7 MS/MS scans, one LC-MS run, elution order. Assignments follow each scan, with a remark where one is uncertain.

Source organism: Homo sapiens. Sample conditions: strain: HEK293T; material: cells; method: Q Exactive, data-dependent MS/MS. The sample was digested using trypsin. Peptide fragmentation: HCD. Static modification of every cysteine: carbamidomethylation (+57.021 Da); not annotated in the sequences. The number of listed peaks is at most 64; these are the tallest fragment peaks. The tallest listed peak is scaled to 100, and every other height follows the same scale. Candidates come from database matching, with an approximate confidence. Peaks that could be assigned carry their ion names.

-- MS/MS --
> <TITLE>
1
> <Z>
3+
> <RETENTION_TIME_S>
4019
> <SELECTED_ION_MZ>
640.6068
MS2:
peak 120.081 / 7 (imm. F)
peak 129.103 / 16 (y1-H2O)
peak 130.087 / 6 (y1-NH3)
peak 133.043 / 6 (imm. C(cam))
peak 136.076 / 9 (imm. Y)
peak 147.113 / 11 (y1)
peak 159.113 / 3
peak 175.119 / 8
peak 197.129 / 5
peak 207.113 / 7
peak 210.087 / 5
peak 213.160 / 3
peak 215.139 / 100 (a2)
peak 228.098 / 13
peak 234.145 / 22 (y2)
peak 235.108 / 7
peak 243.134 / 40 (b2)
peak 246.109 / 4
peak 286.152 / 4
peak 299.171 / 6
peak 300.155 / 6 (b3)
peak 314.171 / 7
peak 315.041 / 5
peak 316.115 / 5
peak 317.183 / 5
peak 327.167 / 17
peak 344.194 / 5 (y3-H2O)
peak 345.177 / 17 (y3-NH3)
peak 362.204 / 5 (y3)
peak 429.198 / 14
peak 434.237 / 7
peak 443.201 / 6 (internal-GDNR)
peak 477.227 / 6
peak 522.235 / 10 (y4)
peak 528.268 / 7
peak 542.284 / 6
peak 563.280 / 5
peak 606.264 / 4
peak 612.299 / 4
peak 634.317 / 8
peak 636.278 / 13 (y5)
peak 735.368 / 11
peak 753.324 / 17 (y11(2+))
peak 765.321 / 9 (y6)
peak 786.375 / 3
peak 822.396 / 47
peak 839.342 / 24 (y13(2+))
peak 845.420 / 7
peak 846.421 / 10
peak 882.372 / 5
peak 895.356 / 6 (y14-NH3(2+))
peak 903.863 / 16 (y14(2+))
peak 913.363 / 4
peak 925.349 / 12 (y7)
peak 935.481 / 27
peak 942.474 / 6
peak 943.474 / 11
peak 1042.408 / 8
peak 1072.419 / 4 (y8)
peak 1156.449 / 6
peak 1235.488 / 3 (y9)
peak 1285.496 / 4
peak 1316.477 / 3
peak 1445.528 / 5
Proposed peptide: LEGDNRYFCENCQSK
Conf.: 0.99
PTMs: only the fixed ones | Order not fixed by the main ion series: N5-R6

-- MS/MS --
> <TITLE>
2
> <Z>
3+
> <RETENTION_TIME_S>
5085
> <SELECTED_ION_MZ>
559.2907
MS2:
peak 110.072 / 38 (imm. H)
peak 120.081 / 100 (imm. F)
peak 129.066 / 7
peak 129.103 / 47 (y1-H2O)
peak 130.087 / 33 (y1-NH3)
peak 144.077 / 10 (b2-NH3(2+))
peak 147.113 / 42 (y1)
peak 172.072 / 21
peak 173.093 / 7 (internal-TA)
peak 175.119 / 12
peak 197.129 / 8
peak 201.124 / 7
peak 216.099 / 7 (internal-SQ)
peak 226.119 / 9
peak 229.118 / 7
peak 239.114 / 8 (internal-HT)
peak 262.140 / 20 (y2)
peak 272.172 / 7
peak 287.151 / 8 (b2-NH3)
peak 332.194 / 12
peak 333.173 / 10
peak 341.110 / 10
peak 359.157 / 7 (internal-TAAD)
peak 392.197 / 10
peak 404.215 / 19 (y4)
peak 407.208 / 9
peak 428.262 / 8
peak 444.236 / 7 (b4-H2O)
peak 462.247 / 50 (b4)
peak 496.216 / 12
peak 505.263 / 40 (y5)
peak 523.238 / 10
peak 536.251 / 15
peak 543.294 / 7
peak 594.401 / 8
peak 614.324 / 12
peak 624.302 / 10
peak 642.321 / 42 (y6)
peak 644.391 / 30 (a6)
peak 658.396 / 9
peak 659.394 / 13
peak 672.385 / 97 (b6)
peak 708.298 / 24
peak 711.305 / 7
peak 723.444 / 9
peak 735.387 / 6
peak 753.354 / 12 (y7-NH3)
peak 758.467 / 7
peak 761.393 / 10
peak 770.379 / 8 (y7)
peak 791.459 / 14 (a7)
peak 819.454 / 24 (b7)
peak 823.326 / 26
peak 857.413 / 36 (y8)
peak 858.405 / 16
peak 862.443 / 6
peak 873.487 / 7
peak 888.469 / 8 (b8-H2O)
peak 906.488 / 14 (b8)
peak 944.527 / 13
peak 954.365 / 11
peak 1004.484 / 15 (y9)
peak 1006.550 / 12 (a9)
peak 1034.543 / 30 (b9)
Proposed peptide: FRASPLFSQHTAADK
Conf.: 0.99
PTMs: none | Order not fixed by the main ion series: F1-S4, P5-L6

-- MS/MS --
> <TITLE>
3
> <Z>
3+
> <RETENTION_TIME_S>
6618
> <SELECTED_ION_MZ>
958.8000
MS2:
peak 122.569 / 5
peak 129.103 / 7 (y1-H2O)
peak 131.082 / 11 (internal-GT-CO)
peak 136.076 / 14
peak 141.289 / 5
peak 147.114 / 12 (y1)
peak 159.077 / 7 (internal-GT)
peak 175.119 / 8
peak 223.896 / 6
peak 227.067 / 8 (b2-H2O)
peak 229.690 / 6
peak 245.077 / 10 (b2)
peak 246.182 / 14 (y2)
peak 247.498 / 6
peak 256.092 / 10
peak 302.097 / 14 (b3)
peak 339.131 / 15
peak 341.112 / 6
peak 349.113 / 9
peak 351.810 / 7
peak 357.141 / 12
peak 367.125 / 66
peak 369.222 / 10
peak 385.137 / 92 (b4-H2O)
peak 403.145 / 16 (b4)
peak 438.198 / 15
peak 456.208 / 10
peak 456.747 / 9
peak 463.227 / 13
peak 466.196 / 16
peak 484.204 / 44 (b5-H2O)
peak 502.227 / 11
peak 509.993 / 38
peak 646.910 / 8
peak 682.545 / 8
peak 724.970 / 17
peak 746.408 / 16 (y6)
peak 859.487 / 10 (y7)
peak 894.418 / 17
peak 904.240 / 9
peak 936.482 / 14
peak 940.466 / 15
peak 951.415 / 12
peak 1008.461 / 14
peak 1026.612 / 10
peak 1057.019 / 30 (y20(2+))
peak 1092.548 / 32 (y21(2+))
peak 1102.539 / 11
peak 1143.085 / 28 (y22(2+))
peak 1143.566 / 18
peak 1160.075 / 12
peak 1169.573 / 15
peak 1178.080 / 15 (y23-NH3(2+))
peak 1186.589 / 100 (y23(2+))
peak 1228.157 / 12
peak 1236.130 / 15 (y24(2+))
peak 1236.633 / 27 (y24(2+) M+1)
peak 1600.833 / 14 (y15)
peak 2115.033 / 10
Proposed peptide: EDGTVSTANQNGVSSNGPGEILNKEEVK as its M+1 isotope
Conf.: 0.90
PTMs: none | Order not fixed by the main ion series: E1-D2, N9-V13, S14-I21, N23-E26

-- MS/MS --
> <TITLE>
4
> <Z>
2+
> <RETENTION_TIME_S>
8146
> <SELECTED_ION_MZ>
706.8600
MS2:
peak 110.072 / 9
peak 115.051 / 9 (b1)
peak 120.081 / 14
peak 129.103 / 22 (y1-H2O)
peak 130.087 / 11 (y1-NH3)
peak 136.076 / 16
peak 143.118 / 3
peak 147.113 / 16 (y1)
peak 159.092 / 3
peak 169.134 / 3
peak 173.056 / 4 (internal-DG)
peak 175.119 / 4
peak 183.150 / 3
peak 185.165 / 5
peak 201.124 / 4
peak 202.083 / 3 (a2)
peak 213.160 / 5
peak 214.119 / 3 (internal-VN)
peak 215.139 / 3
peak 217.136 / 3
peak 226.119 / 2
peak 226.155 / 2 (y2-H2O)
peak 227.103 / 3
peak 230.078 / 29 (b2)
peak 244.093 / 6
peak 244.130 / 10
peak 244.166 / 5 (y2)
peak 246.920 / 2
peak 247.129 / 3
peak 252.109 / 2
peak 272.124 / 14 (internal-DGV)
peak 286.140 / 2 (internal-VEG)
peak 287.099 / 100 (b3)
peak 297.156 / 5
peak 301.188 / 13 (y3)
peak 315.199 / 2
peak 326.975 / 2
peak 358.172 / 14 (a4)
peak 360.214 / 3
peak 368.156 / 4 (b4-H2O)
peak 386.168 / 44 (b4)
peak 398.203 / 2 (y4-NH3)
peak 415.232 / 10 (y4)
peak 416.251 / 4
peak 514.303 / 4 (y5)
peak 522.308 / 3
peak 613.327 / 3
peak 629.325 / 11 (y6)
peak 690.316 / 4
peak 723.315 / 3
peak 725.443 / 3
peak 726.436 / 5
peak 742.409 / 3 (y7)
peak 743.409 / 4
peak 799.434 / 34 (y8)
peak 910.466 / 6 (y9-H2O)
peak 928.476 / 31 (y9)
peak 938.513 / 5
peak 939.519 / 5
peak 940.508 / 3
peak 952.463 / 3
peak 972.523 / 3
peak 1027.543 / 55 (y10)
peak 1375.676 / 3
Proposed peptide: [Carbamyl]-ADGVVEGIDVNGPK
Conf.: 0.90
PTMs: carbamylation on the N-terminus | Order not fixed by the main ion series: none

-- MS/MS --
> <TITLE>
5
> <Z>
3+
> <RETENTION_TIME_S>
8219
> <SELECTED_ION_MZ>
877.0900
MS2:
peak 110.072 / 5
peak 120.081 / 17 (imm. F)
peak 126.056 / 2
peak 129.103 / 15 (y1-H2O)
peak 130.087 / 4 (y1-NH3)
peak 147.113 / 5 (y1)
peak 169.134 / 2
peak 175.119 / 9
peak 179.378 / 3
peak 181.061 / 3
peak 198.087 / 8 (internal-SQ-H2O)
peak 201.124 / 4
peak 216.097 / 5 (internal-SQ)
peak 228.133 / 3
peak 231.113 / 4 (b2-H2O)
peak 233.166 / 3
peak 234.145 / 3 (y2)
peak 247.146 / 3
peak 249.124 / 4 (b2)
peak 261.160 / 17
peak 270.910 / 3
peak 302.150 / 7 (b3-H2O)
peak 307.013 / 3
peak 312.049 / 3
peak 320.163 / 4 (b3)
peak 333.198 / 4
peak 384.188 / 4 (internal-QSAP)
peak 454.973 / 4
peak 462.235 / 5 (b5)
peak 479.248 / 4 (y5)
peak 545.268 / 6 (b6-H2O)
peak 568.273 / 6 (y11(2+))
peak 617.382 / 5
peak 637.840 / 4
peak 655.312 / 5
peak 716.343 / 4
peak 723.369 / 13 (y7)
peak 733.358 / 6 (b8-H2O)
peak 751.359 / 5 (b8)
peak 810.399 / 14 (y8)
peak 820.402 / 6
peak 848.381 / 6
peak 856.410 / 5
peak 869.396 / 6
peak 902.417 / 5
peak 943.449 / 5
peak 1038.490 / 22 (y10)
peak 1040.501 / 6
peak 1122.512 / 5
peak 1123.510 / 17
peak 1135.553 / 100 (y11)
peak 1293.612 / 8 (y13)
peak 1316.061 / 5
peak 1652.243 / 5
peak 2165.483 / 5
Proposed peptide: FTAAATSTPVSSSQSAPPMSPFSSASK
Conf.: 0.90
PTMs: none | Order not fixed by the main ion series: F1-T2, T6-T8, P9-Q14, S15-A16, P18-M19, P21-F22, S23-A25

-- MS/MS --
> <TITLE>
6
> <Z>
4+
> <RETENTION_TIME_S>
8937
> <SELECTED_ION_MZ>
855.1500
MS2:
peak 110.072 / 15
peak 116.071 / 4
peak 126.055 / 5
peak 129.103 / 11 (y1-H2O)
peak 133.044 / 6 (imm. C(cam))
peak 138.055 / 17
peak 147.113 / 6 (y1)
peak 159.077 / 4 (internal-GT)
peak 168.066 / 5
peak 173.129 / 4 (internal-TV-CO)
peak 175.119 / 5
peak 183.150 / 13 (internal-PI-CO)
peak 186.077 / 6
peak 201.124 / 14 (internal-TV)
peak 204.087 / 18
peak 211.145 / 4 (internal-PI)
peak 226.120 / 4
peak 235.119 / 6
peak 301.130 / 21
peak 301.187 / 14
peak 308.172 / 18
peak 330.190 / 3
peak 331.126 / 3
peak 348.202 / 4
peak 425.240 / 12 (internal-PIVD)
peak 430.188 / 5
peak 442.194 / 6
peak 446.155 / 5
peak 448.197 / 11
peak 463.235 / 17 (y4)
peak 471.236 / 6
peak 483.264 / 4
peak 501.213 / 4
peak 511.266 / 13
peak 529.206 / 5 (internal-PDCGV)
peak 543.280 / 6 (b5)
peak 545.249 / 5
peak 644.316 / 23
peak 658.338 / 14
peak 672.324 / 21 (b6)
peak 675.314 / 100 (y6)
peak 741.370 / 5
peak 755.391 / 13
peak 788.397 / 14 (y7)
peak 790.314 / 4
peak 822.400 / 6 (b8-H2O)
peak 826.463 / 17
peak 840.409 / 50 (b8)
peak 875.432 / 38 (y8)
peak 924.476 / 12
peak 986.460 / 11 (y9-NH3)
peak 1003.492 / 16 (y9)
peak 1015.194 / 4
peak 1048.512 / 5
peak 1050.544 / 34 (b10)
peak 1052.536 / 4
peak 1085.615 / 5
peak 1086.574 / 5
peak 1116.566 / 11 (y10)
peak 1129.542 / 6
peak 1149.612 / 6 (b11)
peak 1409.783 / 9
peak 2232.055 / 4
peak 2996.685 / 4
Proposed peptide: KGEEVEPAPIVDSGTVSDQ[Deamidated]DSCLQSLPDCGVK
Conf.: 0.70
Runners-up: KGEEVEPAPIVDSGTVSDQDSCLQSLPDCGVK as its M+1 isotope (confidence 0.20)

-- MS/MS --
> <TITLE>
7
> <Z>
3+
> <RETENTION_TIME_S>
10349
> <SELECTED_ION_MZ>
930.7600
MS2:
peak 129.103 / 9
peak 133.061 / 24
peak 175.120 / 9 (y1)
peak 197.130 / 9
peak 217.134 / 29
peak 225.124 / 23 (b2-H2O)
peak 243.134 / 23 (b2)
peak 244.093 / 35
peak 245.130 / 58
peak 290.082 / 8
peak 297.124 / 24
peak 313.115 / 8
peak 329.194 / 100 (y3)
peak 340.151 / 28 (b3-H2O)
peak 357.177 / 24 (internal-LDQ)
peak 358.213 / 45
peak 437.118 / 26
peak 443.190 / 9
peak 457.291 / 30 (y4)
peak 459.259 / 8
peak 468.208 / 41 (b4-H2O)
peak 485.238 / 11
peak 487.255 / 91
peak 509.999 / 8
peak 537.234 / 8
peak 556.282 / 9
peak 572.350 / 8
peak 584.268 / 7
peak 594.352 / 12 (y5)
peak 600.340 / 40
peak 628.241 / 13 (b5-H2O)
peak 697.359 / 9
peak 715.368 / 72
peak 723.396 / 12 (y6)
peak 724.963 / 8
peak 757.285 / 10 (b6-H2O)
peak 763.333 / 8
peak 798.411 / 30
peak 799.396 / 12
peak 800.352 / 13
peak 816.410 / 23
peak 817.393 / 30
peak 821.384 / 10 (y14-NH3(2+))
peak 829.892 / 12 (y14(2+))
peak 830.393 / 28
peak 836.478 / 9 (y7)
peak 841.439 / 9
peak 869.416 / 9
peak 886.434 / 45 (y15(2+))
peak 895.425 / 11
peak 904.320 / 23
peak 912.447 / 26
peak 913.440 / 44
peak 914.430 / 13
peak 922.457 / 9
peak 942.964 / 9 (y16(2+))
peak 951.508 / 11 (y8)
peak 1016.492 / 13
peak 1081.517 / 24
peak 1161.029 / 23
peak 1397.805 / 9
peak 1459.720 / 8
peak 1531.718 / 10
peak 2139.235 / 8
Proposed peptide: Q[Deamidated]LDQCEMILQASEYEDLEHKPGR
Conf.: 0.55
Runners-up: QLDQCEMILQASEYEDLEHKPGR as its M+1 isotope (confidence 0.35); QLDQ[Deamidated]CEMILQASEYEDLEHKPGR (confidence 0.05)